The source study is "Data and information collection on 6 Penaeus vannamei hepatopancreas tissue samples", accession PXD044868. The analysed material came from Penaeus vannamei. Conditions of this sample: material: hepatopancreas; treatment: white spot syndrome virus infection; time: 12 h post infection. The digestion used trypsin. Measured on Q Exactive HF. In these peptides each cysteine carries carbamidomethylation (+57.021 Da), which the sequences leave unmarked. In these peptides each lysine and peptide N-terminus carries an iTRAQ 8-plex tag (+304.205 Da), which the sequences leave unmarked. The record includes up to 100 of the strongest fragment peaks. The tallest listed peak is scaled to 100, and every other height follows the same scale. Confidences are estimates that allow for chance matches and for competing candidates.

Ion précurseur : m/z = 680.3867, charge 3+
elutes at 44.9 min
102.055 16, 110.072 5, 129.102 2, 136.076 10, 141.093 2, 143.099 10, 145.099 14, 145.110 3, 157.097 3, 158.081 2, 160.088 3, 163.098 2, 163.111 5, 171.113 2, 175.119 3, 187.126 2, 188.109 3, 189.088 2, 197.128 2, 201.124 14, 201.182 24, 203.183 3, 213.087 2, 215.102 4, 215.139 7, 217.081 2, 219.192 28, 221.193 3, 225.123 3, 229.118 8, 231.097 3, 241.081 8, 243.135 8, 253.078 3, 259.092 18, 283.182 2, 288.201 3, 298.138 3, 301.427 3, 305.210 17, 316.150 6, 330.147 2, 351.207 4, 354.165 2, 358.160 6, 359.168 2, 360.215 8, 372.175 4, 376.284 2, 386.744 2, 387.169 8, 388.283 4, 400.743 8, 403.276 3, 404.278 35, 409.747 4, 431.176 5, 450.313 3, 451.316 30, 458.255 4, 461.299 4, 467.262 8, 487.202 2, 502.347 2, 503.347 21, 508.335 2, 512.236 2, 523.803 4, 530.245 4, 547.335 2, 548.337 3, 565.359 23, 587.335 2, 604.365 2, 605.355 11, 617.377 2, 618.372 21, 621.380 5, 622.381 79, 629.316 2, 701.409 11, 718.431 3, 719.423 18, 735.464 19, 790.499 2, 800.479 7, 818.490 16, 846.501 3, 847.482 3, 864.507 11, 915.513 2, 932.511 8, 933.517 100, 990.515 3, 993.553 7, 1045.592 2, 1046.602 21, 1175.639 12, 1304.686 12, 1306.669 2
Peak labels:
933.517 b6+
622.381 y3+
404.278 b1+
451.316 y1+
565.359 y2+
503.347 b2+
618.372 b3+
1046.602 b7+
735.464 y4+
259.092 internal-EE
719.423 b4+
305.210 cleaved tag
818.490 b5+
102.055 imm(E)
201.124 internal-TV
1175.639 b8+
1304.686 b9+
864.507 y5+
605.355 y3-NH3+
701.409 b4-H2O+
241.081 internal-EE-H2O
243.135 internal-IE
229.118 internal-DI
800.479 b5-H2O+
215.139 internal-IE-CO
993.553 y6+
358.160 internal-DIE
316.150 internal-VDT
431.176 internal-DTVD
372.175 internal-IEE
215.102 internal-VD
846.501 y5-H2O+
548.337 y2-NH3+
298.138 internal-VDT-H2O
225.123 internal-IE-H2O
231.097 internal-EE-CO
718.431 y4-NH3+
847.482 y5-NH3+
217.081 internal-DT
915.513 b6-H2O+
354.165 internal-IEE-H2O
283.182 y2++
189.088 internal-DT-CO
487.202 internal-DIEE
376.284 a1+
790.499 a5+
171.113 internal-LG
Rank 1: VVDTVDIEELGNK 0.99
Monoisotopic mass: 2038.1408 Da
Matched intensity: 71%
Bonds covered: 12 of 12
Taxon: Penaeus vannamei
Measured neutral mass: 2038.138 Da
Residues whose order the peaks leave open: none